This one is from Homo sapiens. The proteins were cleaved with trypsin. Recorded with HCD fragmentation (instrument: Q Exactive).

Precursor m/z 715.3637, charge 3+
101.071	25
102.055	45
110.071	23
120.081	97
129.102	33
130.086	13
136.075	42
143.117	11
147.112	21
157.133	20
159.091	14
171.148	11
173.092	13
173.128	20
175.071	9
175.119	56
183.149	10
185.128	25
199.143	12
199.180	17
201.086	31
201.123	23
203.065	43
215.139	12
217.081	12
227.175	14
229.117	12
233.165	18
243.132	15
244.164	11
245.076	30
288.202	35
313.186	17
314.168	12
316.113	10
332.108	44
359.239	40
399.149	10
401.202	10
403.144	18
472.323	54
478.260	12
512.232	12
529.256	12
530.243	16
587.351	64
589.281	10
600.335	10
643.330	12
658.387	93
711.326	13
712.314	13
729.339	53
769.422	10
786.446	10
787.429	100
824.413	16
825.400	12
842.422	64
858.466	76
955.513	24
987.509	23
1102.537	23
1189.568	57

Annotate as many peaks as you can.
175.119: y1
288.202: y2
359.239: y3
472.323: y4
587.351: y5
658.387: y6
787.429: y7
858.466: y8
987.509: y9
1102.537: y10
1189.568: y11
185.128: b2
313.186: b3
529.256: b5
729.339: b7
842.422: b8
955.513: b9
769.422: y7-H2O
512.232: b5-NH3
711.326: b7-H2O
712.314: b7-NH3
824.413: b8-H2O
825.400: b8-NH3
157.133: a2
173.092: int. EA-CO
173.128: int. IS-CO
175.071: int. SD-CO
199.180: int. LI-CO
201.086: int. EA
201.123: int. IS
203.065: int. SD
215.139: int. EL-CO
217.081: int. SE
227.175: int. LI
229.117: int. DL
243.132: int. EL
245.076: int. DE
314.168: int. AEL
316.113: int. DEA
332.108: int. SDE
403.144: int. SDEA
101.071: Q immonium
102.055: E immonium

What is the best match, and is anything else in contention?
1. IAQSEAELISDEAQ[+0.9840]ADLALR - 99%